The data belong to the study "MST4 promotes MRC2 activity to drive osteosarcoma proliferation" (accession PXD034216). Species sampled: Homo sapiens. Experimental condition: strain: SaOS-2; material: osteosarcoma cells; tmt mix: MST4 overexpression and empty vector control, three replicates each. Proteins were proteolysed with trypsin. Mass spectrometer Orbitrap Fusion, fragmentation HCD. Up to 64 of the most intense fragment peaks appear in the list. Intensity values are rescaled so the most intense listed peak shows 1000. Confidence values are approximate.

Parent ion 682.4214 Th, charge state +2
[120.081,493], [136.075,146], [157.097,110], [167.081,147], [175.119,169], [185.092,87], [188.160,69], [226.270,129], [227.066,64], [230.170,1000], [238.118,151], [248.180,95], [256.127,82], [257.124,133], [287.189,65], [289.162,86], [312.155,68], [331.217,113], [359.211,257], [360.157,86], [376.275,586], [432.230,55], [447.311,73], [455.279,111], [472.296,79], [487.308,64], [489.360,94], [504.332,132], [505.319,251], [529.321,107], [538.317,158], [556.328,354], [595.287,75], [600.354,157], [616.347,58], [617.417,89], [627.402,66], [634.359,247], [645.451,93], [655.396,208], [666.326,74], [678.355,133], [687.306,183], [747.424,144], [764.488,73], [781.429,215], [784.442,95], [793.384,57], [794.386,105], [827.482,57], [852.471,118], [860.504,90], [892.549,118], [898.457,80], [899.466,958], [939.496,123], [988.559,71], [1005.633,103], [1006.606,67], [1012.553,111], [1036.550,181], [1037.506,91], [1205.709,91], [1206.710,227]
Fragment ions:
y1: 376.275
y2: 504.332
y3: 617.417
y4: 764.488
y6: 892.549
y7: 1005.633
b1: 359.211
b2: 472.296
b3: 529.321
b4: 600.354
b5: 747.424
b6: 860.504
b7: 988.559
y2-NH3: 487.308
a1: 331.217
immonium F: 120.081
cleaved tag: 230.170
Possible identities:
1. (+229.16)-ELGAFLQK(+229.16) - near certain
Monoisotopic mass: 1362.8277 Da
Precursor mass error: +0.4 ppm
Intensity explained: 36%
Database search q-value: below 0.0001
Source protein: Proline-rich protein 12 (PRR12, Q9ULL5)
Organism: Homo sapiens
Neutral mass: 1362.828 Da